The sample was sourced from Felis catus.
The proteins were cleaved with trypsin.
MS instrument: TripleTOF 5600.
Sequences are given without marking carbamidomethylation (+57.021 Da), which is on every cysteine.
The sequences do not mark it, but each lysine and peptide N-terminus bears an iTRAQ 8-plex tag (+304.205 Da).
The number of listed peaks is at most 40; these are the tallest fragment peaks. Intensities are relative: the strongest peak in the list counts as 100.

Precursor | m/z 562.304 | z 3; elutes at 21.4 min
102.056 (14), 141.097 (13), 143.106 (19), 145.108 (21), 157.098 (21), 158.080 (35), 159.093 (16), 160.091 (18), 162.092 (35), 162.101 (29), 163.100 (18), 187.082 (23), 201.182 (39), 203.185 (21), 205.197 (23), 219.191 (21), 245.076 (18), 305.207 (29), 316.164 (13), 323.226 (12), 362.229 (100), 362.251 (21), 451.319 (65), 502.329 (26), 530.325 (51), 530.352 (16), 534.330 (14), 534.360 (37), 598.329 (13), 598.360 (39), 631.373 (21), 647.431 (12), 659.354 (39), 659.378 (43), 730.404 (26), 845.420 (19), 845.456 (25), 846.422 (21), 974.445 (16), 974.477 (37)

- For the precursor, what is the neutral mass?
  M = (m/z − 1.00728) × 3 = 1683.890 Da.

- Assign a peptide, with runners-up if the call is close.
  GPAEADELM[Oxidation]K
Certainty: 99%
Other contenders: none close

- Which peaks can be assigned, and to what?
  102.06 imm. E
362.23 b1
451.32 y1
502.33 a3
530.33 b3
534.36 y2-CH4SO
598.36 y2
631.37 a4
659.38 b4
730.40 b5
845.42 b6
974.48 b7